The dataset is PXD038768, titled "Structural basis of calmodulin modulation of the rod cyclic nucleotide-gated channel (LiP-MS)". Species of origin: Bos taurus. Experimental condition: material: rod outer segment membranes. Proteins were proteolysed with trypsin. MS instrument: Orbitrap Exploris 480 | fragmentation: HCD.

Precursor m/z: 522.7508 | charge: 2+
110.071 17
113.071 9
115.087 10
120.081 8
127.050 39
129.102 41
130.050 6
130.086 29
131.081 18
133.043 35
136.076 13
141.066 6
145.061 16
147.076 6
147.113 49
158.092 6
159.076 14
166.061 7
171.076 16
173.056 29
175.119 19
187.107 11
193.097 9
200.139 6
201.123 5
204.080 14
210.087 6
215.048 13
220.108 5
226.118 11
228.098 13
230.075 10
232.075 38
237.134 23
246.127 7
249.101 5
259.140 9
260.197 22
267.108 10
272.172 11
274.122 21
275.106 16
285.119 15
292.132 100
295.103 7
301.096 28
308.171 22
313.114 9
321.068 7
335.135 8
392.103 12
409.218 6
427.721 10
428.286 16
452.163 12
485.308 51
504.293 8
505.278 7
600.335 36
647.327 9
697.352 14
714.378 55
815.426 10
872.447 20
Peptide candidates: {"GDGTNDGPALK": "confident"}
Modifications: none
Calculated monoisotopic mass: 1043.4884 Da
Mass error: -1.2 ppm
Bonds covered: 8 of 10
Peak annotations:
- y(1)-H2O, 129.10
- y(1)-NH3, 130.09
- a(2), 145.06
- y(1), 147.11
- b(2), 173.06
- internal-GPA, 226.12
- b(3), 230.08
- y(2), 260.20
- b(4)-H2O, 313.11
- y(9)-H2O^2, 427.72
- y(4), 428.29
- y(5), 485.31
- y(6), 600.34
- y(7)-NH3, 697.35
- y(7), 714.38
- y(8), 815.43
- y(9), 872.45